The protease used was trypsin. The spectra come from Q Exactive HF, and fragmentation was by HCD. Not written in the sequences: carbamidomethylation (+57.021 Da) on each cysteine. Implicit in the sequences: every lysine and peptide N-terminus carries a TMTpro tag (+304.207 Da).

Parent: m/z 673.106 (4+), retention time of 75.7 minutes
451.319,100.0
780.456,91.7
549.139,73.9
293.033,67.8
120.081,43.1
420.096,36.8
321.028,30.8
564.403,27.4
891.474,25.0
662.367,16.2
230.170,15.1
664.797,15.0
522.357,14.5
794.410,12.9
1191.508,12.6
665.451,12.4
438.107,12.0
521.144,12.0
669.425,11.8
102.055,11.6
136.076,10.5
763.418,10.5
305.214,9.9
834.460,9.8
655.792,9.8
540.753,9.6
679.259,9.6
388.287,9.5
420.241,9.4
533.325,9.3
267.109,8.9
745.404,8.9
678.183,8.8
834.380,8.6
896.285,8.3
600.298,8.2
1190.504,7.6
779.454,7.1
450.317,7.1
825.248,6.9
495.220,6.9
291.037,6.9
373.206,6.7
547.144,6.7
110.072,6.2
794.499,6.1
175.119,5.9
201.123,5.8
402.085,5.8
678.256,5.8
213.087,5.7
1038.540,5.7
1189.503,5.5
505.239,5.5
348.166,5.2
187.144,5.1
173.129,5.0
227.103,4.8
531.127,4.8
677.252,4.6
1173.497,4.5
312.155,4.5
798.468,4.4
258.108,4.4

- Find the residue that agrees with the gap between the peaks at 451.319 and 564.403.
  That is a gap of 113.084, so it matches leucine or isoleucine (L/I) (residue mass 113.084).

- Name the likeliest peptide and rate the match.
  DIETAGFQEGDEVSLETLK
Estimated confidence: 0.99

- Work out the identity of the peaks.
  y1: 451.32
immonium F: 120.08
y2: 564.40
b6: 891.47
b3: 662.37
y3: 665.45
immonium E: 102.06
b4: 763.42
whole tag: 305.21
b5: 834.46
b1: 420.24
b2: 533.33
b4-H2O: 745.40
y4: 794.50
b7: 1038.54

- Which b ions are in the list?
  b1, b2, b3, b4, b5, b6 and b7.

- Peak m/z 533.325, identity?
  The peak at m/z 533.325 belongs to b2, i.e. the first 2 residues (DI), charge 1+.

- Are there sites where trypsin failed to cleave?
  No missed sites.

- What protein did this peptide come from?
  Large ribosomal subunit protein uL15c (RPL15, P25873), residues 165 to 183.